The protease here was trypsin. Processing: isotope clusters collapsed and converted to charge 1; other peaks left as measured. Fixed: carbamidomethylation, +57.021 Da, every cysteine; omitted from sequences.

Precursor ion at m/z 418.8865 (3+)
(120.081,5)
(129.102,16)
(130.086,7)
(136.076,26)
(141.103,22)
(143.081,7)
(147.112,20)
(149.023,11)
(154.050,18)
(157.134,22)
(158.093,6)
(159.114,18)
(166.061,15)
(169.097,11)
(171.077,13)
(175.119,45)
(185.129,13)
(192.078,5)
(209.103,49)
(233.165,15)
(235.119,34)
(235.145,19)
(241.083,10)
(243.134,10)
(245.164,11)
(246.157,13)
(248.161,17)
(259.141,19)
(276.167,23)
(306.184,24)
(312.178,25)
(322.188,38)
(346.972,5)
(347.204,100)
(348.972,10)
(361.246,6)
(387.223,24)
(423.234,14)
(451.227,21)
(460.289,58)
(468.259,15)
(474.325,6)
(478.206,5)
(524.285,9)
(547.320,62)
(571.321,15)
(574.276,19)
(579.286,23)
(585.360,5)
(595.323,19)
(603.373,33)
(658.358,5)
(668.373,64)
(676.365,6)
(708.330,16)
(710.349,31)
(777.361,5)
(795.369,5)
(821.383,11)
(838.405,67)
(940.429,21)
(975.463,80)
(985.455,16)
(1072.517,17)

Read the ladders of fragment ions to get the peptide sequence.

From precursor m/z 418.8865 and charge 3+, the neutral mass comes to 1253.638 Da.

Starting from water plus a proton (19.018), the y series reads from the C-terminus:
y1 175.119: +156.101 = R
y2 276.167: +101.048 = T
y3 347.204: +71.037 = A
y4 460.289: +113.085 = L/I
y5 547.320: +87.031 = S
y6 676.365: +129.045 = E
Last y ion to MH+: 578.28 = an unresolved gap

In the b series, reading runs from the N-terminus and begins at a proton (1.007):
b2 209.103: +208.096 = a gap, perhaps A + H
b3 322.188: +113.085 = L/I
b4 451.227: +129.039 = E
b5 579.286: +128.059 = Q
b6 708.330: +129.044 = E
b7 795.369: +87.039 = S

Reading, N- to C-terminus: (208.096 Da)LEQESLATR (unresolved stretches are given as masses). L = Leu or Ile.

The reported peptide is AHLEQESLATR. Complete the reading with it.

- AH: calculated 208.096, observed 208.096
Its calculated mass is 1253.636 Da, and the precursor gives 1253.638.

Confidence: very strong, 99%
What each peak is: y3 347.204; y5 547.320; y4 460.289; b2 209.103; y1 175.119; b3 322.188; b5 579.286; y2 276.167; b4 451.227; y2-NH3 259.141; b6 708.330; a4 423.234; y6 676.365; y1-NH3 158.093; y6-H2O 658.358; b7 795.369; b7-H2O 777.361